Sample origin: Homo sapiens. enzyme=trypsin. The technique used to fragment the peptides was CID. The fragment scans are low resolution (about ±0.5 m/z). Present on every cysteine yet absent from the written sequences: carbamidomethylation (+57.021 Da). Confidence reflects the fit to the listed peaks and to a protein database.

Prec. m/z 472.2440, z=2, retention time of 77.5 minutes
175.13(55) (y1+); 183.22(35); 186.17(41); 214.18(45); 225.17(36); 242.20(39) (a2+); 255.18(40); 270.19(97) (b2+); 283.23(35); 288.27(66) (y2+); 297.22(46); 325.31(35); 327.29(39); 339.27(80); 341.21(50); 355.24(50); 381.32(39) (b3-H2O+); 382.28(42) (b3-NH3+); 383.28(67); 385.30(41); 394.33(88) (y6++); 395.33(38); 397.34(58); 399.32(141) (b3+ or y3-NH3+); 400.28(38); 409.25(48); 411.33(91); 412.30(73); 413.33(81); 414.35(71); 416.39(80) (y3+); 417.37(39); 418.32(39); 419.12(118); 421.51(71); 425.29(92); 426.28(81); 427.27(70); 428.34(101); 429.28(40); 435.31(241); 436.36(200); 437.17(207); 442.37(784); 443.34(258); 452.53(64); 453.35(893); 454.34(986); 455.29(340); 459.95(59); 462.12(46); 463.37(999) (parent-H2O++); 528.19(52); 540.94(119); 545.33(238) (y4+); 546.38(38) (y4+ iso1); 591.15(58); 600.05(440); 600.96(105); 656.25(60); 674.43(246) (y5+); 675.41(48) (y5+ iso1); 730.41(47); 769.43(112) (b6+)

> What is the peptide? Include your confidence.
(+27.99)-QLEEQLR - highly likely

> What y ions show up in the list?
y1, y2, y3, y4, y5 and y6.

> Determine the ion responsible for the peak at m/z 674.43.
m/z 674.43 is assigned as y5+, that is, the last 5 residues (EEQLR), charge 1+.